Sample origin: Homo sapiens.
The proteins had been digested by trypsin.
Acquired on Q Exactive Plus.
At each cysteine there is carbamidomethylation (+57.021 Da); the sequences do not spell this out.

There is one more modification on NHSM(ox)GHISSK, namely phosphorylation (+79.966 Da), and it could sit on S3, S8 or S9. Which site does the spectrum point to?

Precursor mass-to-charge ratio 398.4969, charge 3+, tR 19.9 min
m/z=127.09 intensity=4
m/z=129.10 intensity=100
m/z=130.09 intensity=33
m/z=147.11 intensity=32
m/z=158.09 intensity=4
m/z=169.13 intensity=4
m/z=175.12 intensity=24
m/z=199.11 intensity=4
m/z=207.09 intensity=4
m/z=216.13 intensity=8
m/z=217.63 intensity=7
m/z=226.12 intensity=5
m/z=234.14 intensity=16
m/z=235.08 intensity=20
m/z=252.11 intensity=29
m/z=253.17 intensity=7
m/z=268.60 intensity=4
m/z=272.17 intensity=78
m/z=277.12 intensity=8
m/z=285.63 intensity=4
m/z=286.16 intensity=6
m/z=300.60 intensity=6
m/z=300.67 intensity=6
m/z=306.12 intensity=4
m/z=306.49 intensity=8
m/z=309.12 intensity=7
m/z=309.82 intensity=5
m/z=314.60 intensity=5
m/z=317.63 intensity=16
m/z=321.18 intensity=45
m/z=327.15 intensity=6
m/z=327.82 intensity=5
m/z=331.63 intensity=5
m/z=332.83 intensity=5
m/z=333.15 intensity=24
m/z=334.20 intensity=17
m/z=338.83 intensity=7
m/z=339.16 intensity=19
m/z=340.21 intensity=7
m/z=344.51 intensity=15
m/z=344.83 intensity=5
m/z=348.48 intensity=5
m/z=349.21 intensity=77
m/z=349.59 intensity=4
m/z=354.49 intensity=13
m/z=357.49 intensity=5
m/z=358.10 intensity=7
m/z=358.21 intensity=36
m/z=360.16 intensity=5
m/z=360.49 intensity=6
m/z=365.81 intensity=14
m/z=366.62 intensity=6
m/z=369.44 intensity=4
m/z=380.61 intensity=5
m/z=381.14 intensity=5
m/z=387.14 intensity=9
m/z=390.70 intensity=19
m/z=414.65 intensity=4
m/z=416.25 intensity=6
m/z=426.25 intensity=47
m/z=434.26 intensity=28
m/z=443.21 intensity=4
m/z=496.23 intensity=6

The ion evidence from y4²⁺ at 217.63, y3 at 321.18 and y4 at 434.26 matches a modified S3 and not a modification on S8. The ion evidence from y2 at 234.14, y3 at 321.18 and y4 at 434.26 matches a modified S3 and not a modification on S9. It is on S3, making the peptide NHS(ph)M(ox)GHISSK.

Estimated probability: 99%
Fragment matches: 129.10 (y1-H2O), 130.09 (y1-NH3), 147.11 (y1), 216.13 (y2-H2O), 217.63 (y4²⁺), 234.14 (y2), 235.08 (b2-NH3), 252.11 (b2), 286.16 (y5²⁺), 321.18 (y3), 331.63 (b6-H3PO4²⁺), 380.61 (b6²⁺), 416.25 (y4-H2O), 434.26 (y4)